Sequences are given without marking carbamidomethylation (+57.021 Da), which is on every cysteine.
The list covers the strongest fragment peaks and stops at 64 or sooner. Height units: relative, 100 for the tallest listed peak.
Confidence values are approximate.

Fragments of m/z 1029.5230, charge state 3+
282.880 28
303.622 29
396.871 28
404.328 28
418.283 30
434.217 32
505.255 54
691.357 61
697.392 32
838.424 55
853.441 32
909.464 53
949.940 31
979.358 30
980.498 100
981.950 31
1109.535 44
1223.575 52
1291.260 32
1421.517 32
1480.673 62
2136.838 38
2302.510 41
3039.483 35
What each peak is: {"980.498": "y9+", "1480.673": "y13+", "691.357": "y6+", "838.424": "y7+", "505.255": "y4+", "909.464": "y8+", "1223.575": "y11+", "1109.535": "y10+", "434.217": "y3+"}
Assignment: LVNPIQGSTLDQVQLEQNEAAFSVAVCR - 90%
Modified residues: only the fixed ones
Chemical formula: C132H216N38O45S
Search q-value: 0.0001
Protein match: Splicing factor 3B subunit 3 (SF3B3, A0A671VBP0)
Species: Sparus aurata
Neutral mass: 3085.547 Da
Residues the ladder does not order: L1-L15, E16-Q17, S23-V24, V26-R28

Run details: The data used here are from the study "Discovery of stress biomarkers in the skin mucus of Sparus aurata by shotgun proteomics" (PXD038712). In terms of species, the sample is from Sparus aurata. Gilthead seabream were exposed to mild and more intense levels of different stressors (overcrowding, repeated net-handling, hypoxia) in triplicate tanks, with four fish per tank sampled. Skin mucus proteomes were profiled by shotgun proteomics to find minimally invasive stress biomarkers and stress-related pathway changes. Conditions of this sample: material: skin mucus; treatment: hypoxia. The digest was prepared with trypsin. The mass spectrometer was Q Exactive.